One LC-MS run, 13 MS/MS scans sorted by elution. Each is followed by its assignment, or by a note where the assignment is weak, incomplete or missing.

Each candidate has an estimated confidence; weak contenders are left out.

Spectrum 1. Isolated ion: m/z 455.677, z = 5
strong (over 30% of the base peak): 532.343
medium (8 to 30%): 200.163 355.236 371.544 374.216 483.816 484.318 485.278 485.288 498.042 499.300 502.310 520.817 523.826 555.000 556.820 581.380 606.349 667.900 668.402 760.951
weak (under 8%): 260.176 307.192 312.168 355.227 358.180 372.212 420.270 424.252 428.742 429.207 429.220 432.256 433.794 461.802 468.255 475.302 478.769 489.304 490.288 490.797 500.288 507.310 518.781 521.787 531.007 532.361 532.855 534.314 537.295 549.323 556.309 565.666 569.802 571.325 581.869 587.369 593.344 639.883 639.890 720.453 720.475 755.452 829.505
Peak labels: 484.32 [y4], 581.38 [y5], 483.82 [y8++], 532.34 [y9++], 355.23 [y9+++], 581.87 [y10++], 667.90 [y12++], 507.31 [y14+++], 485.28 [b4], 307.19 [b5++], 755.45 [b7], 499.30 [b10++], 556.82 [b11++], 371.54 [b11+++], 606.35 [b12++], 720.45 [y6-NH3], 475.30 [y8-NH3++], 523.83 [y9-NH3++], 468.26 [b4-NH3], 490.29 [b10-H2O++], 668.40 [y12++ isotope]
Hits:
  RAEKKAAGKGDVPTKRPPVLR (confidence 99%)
Modifications: none

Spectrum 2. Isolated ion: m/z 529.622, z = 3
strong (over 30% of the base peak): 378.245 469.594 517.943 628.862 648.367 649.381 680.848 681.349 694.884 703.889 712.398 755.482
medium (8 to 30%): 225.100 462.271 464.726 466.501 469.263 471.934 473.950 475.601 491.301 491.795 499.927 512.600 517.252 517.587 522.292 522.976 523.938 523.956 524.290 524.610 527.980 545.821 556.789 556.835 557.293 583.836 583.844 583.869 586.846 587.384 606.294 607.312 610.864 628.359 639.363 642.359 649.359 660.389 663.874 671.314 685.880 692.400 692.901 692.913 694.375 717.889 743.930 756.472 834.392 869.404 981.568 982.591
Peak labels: 587.38 [y5], 755.48 [y7], 378.25 [y7++], 981.57 [y9], 583.84 [y11++], 648.37 [y12++], 712.40 [y13++], 606.29 [b5], 639.36 [y12-H2O++], 703.89 [y13-NH3++], 523.96 [precursor-NH3+++], 524.29 [precursor-NH3+++ isotope]
Hits:
  YQEGKPEPAKQALK (confidence 90%)
Modifications: none

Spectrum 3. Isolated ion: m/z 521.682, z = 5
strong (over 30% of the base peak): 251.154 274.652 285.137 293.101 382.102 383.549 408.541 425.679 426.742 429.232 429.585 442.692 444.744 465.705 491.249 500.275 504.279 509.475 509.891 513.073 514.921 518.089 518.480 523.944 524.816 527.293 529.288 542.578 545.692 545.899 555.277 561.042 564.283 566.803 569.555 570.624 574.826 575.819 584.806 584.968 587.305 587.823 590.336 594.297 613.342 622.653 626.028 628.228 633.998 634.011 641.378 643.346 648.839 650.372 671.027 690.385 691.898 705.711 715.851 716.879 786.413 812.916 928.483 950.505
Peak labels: 527.29 [y5], 574.83 [y10++], 383.55 [y10+++], 643.35 [y11++], 429.23 [y11+++], 716.88 [y12++], 523.94 [y13+++], 671.03 [y17+++], 251.15 [b2], 594.30 [b5]
Hits:
  HINQTLKEAHFHSLQHRGRPPT (confidence 90%)
Modifications: none

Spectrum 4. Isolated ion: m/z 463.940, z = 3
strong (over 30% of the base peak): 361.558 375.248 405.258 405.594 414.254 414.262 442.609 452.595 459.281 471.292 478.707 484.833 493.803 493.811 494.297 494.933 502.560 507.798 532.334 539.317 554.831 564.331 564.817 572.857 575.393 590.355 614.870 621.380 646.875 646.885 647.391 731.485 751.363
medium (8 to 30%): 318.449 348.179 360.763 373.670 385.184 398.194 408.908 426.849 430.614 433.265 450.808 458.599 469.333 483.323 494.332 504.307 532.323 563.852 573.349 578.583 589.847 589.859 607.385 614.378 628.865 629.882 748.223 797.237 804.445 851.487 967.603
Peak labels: 731.49 [y6], 589.86 [y10++], 646.88 [y11++], 507.80 [b9++], 564.33 [b10++]
Hits:
  PNTAM(+15.99)KKKVLLM (confidence 90%)
Modifications: oxidation on M5

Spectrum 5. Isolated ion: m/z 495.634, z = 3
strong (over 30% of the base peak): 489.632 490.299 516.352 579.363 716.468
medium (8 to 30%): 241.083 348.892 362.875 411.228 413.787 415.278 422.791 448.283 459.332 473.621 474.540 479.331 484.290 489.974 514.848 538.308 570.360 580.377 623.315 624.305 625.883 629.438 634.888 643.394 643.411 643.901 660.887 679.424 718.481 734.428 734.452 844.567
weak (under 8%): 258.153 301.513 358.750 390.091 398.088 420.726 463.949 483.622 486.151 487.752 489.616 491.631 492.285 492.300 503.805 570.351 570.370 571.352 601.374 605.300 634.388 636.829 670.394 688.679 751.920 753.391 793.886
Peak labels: 459.33 [y4], 516.35 [y5], 629.44 [y6], 716.47 [y7], 844.57 [y8], 422.79 [y8++], 479.33 [y9++], 514.85 [y10++], 579.36 [y11++], 643.39 [y12++], 413.79 [y8-H2O++], 570.36 [y11-H2O++], 634.39 [y12-H2O++], 634.89 [y12-NH3++], 670.39 [y13-NH3++], 623.32 [b6-H2O], 624.31 [b6-NH3], 660.89 [b13-H2O++], 489.63 [precursor-H2O+++]
Hits:
  QAQEALKSLGALKK (confidence 99%)
Modifications: none

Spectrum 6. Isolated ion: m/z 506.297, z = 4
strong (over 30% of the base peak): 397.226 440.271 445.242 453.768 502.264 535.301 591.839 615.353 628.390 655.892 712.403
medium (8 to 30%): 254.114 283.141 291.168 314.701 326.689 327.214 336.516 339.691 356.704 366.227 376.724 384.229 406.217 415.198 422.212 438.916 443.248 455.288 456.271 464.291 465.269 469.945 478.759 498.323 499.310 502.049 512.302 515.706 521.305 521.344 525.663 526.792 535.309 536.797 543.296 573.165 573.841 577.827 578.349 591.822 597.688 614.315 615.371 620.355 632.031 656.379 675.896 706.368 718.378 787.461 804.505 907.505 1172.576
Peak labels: 291.17 [y3], 445.24 [y5], 502.26 [y6], 615.35 [y7], 712.40 [y8], 356.70 [y8++], 615.37 [y12++], 456.27 [y13+++], 543.30 [b5], 656.38 [b6], 397.23 [b7++], 453.77 [b8++], 535.30 [b9++], 591.84 [b10++], 655.89 [b11++], 469.95 [b12+++], 526.79 [b9-NH3++], 628.39 [a6]
Hits:
  RSKNGIHLYLKPLGPGSGK (confidence 99%)
Modifications: none

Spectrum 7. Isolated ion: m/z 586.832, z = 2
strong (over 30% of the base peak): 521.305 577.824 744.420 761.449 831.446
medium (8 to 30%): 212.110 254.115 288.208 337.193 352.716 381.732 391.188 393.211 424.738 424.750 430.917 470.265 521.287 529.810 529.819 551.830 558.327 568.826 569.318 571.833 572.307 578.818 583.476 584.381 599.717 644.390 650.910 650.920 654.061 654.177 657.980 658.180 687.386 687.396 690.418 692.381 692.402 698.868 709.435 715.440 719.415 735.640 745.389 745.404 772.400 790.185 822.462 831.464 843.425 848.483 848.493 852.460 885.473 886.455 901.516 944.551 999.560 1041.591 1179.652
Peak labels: 288.21 [y2], 352.72 [y5++], 761.45 [y6], 848.48 [y7], 424.74 [y7++], 529.81 [y9++], 558.33 [y10++], 885.47 [b9], 687.40 [y5-NH3], 744.42 [y6-NH3], 831.45 [y7-NH3], 944.55 [y8-NH3], 1041.59 [y9-NH3], 521.29 [y9-NH3++], 577.82 [precursor-H2O++]
Hits:
  GGPLSGPYRLR (confidence 99%)
Modifications: none

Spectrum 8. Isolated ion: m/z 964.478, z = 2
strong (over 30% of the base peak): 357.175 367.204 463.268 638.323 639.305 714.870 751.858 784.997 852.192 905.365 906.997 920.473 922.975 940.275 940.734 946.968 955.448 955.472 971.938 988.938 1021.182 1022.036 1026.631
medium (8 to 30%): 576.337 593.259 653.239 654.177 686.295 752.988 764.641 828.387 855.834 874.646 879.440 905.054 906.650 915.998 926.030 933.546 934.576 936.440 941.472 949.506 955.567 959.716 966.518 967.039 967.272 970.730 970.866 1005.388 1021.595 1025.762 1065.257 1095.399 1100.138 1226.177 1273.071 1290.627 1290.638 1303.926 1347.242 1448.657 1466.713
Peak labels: 463.27 [y4], 920.47 [y8], 1290.63 [y12], 751.86 [y14++], 638.32 [b6], 1448.66 [b14-NH3], 955.47 [precursor-H2O++]
Hits:
  IPNTPDPASDTQDLPPLH (confidence 60%)

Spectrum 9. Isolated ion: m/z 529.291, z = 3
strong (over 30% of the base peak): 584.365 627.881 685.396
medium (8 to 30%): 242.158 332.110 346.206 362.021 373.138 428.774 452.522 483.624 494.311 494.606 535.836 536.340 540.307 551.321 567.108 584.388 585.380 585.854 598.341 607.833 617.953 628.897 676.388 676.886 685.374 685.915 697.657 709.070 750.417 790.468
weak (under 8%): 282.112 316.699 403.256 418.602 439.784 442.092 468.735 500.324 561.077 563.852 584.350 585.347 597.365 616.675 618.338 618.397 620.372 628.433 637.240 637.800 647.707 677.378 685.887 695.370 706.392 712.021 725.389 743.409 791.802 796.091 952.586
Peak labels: 428.77 [y7++], 535.84 [y9++], 584.37 [y10++], 627.88 [y11++], 685.40 [y12++], 332.11 [b3], 676.39 [y12-H2O++], 676.89 [y12-NH3++], 536.34 [y9++ isotope]
Hits:
  SEDSPTIEAVRLLR (confidence 90%)
Modifications: none

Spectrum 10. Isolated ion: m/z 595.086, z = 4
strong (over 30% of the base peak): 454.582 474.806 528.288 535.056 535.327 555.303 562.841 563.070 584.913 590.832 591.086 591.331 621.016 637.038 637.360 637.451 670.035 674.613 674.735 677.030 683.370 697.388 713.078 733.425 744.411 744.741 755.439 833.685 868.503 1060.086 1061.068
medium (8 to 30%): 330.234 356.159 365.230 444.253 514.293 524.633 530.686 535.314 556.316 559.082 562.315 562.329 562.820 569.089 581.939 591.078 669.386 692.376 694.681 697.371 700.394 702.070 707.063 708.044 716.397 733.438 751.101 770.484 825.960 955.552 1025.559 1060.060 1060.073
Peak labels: 637.04 [y19+++], 674.74 [y20+++], 755.44 [y22+++], 356.16 [b3], 555.30 [b10++], 744.41 [b22+++], 1060.09 [y21-NH3++], 590.83 [precursor-NH3++++], 591.08 [precursor-NH3++++ isotope], 591.09 [precursor-NH3++++ isotope], 744.74 [b22+++ isotope]
Hits:
  (+42.01)-AQNLKDLAGRLPAGPRGMGTALK (confidence 60%)

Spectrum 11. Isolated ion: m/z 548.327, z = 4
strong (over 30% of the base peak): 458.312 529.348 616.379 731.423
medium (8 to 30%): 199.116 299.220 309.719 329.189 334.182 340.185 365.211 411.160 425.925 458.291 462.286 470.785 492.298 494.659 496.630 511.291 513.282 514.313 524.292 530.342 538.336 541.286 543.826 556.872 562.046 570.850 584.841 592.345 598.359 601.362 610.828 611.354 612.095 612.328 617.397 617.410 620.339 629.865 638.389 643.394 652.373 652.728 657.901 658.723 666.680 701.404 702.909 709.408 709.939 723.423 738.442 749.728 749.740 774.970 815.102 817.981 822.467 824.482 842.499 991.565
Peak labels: 458.31 [y4], 529.35 [y5], 616.38 [y6], 824.48 [y16++], 365.21 [b7++], 842.50 [b8], 514.31 [b10++], 570.85 [b11++], 702.91 [b13++], 731.42 [b14++], 598.36 [y6-H2O], 822.47 [b16-H2O++], 543.83 [precursor-H2O++++]
Hits:
  SILKTEGLKGIYTGLSAGLLR (confidence 99%)
Modifications: none

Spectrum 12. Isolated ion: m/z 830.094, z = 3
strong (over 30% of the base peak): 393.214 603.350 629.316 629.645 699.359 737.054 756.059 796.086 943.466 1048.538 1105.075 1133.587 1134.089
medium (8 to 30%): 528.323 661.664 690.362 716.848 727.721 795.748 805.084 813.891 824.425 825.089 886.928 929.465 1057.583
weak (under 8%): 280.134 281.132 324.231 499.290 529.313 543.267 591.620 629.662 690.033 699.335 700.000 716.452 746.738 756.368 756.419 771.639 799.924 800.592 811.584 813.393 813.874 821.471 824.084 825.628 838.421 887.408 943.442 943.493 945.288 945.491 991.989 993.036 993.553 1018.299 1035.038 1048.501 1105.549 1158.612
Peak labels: 280.13 [y3], 393.21 [y4], 603.35 [y6], 1057.58 [y10], 993.04 [y18++], 813.39 [b14++], 886.93 [b15++], 943.47 [b16++], 991.99 [b17++], 1048.54 [b18++], 1105.08 [b19++], 1133.59 [b20++], 824.08 [precursor-H2O+++], 824.43 [precursor-NH3+++], 324.23 [internal-IPI], 528.32 [internal-PILGF], 1134.09 [b20++ isotope]
Hits:
  (+42.01)-MDSKQQTVRLSDGHFIPILGFG (confidence 90%)
Modifications: acetylation on the N-terminus

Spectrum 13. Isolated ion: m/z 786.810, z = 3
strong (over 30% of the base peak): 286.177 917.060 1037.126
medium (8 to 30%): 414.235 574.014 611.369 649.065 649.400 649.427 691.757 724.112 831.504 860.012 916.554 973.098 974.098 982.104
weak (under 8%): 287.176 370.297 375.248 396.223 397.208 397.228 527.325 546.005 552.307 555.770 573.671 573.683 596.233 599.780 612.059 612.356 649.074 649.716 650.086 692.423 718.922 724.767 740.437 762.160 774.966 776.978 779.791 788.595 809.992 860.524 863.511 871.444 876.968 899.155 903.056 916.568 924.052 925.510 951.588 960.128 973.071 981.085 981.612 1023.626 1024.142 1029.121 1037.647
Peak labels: 286.18 [y3], 414.24 [y4], 527.33 [y5], 925.51 [b8], 774.97 [b14++], 831.50 [b15++], 860.01 [b16++], 916.55 [b17++], 973.10 [b18++], 1037.13 [b19++], 396.22 [y4-H2O], 397.21 [y4-NH3], 917.06 [b17++ isotope]
Hits:
  KVFPPNLEKPTLAIIGLIQPLG (confidence 90%)
Modifications: none

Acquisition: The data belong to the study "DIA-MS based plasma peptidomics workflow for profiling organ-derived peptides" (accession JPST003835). Sample origin: Mus musculus. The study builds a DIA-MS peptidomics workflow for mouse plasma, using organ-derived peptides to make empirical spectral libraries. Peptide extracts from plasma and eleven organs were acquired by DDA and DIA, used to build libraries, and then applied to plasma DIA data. Conditions of this sample: material: liver; extract: endogenous peptide extract. The spectra come from peptides that were not subjected to protease digestion. The peptides were measured on timsTOF HT.